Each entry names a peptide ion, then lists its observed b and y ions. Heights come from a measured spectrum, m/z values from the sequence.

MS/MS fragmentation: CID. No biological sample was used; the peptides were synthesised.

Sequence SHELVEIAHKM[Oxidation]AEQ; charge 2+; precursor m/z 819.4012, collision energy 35
1413.704   4% = y12
1362.683   2% = b12
1284.662   4% = y11
1171.578   8% = y10
1144.611   10% = b10
1072.509   17% = y9
1016.516   15% = b9
943.467   10% = y8
879.457   27% = b8
830.383   12% = y7
808.420   12% = b7
775.885   8% = y13 2+
759.345   23% = y6
746.367   100% = b13 2+
707.356   8% = y12 2+
695.336   19% = b6
681.845   19% = b12 2+
646.327   12% = b11 2+
642.834   2% = y11 2+
622.286   12% = y5
586.292   2% = y10 2+
572.809   2% = b10 2+
566.293   21% = b5
494.192   4% = y4
467.225   8% = b4
354.141   10% = b3

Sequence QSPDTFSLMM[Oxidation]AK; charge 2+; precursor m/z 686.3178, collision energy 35
1156.538   52% = y10
944.458   11% = y8
843.410   37% = y7
696.342   67% = y6
622.289   7% = y11 2+
609.310   15% = y5
578.772   100% = y10 2+
496.226   26% = y4
365.185   11% = y3
216.098   4% = b2

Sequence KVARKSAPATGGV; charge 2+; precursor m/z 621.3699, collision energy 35
1113.637   5% = y12
1014.569   15% = y11
1010.611   1% = b10
943.532   1% = y10
909.563   24% = b9
838.526   5% = b8
787.431   7% = y9
741.473   100% = b7
670.436   8% = b6
659.336   4% = y8
583.404   27% = b5
572.304   79% = y7
562.830   39% = b12 2+
557.322   34% = y12 2+
534.320   44% = b11 2+
507.788   14% = y11 2+
505.809   42% = b10 2+
501.267   80% = y6
455.309   32% = b4
419.767   1% = b8 2+
404.214   3% = y5
333.177   10% = y4
232.129   1% = y3
228.171   2% = b2

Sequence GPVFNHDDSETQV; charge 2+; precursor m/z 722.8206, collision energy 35
1199.496   16% = b11
1191.491   4% = y10
1098.449   30% = b10
1044.423   4% = y9
969.406   5% = b9
930.380   2% = y8
882.374   10% = b8
767.347   2% = b7
694.310   4% = y12 2+
678.294   9% = y6
664.281   100% = b12 2+
652.320   6% = b6
645.784   2% = y11 2+
600.252   14% = b11 2+
596.249   2% = y10 2+
563.267   3% = y5
549.728   6% = b10 2+
515.261   2% = b5
485.207   1% = b9 2+
476.235   2% = y4
441.691   4% = b8 2+
401.218   3% = b4
384.177   1% = b7 2+
347.193   7% = y3
326.664   4% = b6 2+
254.150   1% = b3
246.145   3% = y2

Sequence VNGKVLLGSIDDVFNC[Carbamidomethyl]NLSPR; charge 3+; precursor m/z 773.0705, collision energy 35
1457.800   3% = b14
1336.595   3% = y11
1310.731   7% = b13
1221.568   2% = y10
1211.663   5% = b12
1106.541   4% = y9
1096.636   3% = b11
1072.046   2% = b20 2+
1052.546   2% = y19 2+
1024.036   66% = y18 2+
1007.473   48% = y8
980.004   100% = b18 2+
959.988   2% = y17 2+
923.462   11% = b17 2+
910.454   3% = y16 2+
868.525   4% = b9
866.440   7% = b16 2+
860.404   34% = y7
853.912   5% = y15 2+
797.370   4% = y14 2+
786.425   5% = b15 2+
781.493   2% = b8
746.361   19% = y6
729.404   12% = b14 2+
725.343   8% = y12 2+
724.472   13% = b7
668.801   3% = y11 2+
655.869   14% = b13 2+
611.388   8% = b6
606.335   16% = b12 2+
586.331   14% = y5
553.774   2% = y9 2+
548.822   2% = b11 2+
504.240   11% = y8 2+
498.303   2% = b5
472.288   7% = y4
430.706   3% = y7 2+
399.235   2% = b4
373.684   2% = y6 2+
359.204   55% = y3
272.172   25% = y2

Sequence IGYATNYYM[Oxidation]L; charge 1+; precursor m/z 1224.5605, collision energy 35
1111.476   17% = y9
1093.466   100% = b9
1054.455   38% = y8
946.430   92% = b8
891.392   29% = y7
820.355   49% = y6
783.367   81% = b7
719.307   29% = y5
620.304   23% = b6
605.264   10% = y4
506.261   6% = b5
442.201   16% = y3
405.213   7% = b4

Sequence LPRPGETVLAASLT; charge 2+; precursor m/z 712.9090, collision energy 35
1192.668   12% = b12
1105.636   28% = b11
1058.573   4% = y11
1034.599   20% = b10
963.562   23% = b9
904.499   2% = y9
850.478   19% = b8
775.456   1% = y8
751.410   4% = b7
674.408   2% = y7
656.367   8% = y13 2+
653.380   100% = b13 2+
650.362   7% = b6
607.841   2% = y12 2+
596.838   66% = b12 2+
575.340   8% = y6
553.322   32% = b11 2+
521.319   2% = b5
517.803   12% = b10 2+
482.285   6% = b9 2+
462.256   3% = y5
425.743   2% = b8 2+
391.219   2% = y4
367.245   6% = b3
320.182   2% = y3
233.150   2% = y2

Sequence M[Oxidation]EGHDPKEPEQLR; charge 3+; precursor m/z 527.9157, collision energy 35
811.340   2% = b7
771.400   7% = y6
653.331   4% = y11 2+
642.357   13% = y5
586.193   70% = b5
519.221   9% = b9 2+
498.777   100% = y8 2+
471.166   9% = b4
450.251   2% = y7 2+
416.262   2% = y3
406.174   2% = b7 2+
321.682   5% = y5 2+

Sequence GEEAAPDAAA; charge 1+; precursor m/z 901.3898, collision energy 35
812.342   100% = b9
741.305   42% = b8
715.326   5% = y8
670.268   4% = b7
586.283   5% = y7
555.241   2% = b6
515.246   10% = y6
458.188   5% = b5
444.209   64% = y5

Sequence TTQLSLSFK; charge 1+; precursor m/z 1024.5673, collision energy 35
923.520   11% = y8
878.462   12% = b8
822.472   27% = y7
731.393   17% = b7
694.413   69% = y6
644.361   12% = b6
581.329   100% = y5
531.277   14% = b5
494.297   60% = y4
444.245   14% = b4
381.213   50% = y3
331.161   7% = b3
294.181   5% = y2

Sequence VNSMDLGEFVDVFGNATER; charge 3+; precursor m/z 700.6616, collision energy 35
1306.598   31% = b12
1207.530   56% = b11
1092.503   12% = b10
1008.474   19% = y9
1000.955   6% = y18 2+
993.435   38% = b9
943.933   94% = y17 2+
900.417   19% = y16 2+
893.448   12% = y8
846.366   44% = b8
834.897   6% = y15 2+
794.379   75% = y7
777.383   69% = y14 2+
720.841   12% = y13 2+
717.324   6% = b7
692.331   81% = y12 2+
660.302   44% = b6
647.311   100% = y6
627.809   25% = y11 2+
590.289   25% = y5
554.275   19% = y10 2+
547.218   31% = b5
504.741   12% = y9 2+
476.246   12% = y4
447.227   6% = y8 2+
405.209   12% = y3
397.693   12% = y7 2+
301.151   12% = b3
214.119   12% = b2